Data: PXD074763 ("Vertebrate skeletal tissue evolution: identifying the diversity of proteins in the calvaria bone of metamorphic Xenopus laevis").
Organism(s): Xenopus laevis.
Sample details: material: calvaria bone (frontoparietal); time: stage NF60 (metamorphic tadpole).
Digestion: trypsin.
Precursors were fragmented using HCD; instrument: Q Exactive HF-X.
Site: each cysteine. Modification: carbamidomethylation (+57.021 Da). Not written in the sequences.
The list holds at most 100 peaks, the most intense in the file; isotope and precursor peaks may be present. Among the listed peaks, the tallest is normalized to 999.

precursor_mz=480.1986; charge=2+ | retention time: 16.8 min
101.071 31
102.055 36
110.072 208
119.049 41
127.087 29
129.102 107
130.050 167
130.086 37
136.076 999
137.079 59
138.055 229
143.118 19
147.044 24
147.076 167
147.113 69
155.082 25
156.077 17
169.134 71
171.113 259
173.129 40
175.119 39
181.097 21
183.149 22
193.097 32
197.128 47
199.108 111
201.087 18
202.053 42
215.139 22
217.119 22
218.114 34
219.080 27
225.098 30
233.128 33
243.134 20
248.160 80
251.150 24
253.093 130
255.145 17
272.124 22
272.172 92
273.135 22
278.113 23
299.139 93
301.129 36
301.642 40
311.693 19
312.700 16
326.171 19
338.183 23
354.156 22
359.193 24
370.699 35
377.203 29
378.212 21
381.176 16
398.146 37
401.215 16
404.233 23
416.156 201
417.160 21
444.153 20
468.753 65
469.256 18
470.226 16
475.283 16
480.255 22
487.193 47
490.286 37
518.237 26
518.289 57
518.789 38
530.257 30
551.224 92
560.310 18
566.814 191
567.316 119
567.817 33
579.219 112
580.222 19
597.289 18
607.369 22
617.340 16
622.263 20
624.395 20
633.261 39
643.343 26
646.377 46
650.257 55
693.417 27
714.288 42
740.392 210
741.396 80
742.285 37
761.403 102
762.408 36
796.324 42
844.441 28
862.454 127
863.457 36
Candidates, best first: {"YYDHYAQ": "90%"}
Theoretical neutral mass: 958.3821 Da
Matched intensity: 39%
Neutral mass: 958.383 Da
Specificity: one end was not made by the enzyme
Residues whose order the peaks leave open: none
Fragment annotation: 147.08 -> y1+, 218.11 -> y2+, 381.18 -> y3+, 518.24 -> y4+, 633.26 -> y5+, 796.32 -> y6+, 579.22 -> b4+, 742.29 -> b5+, 130.05 -> y1-NH3+, 201.09 -> y2-NH3+, 299.14 -> a2+, 551.22 -> a4+, 714.29 -> a5+, 416.16 -> int. YDH, 487.19 -> int. DHYA, 101.07 -> immonium Q, 110.07 -> immonium H, 136.08 -> immonium Y, 137.08 -> immonium Y 13C, 417.16 -> int. YDH 13C, 580.22 -> b4+ 13C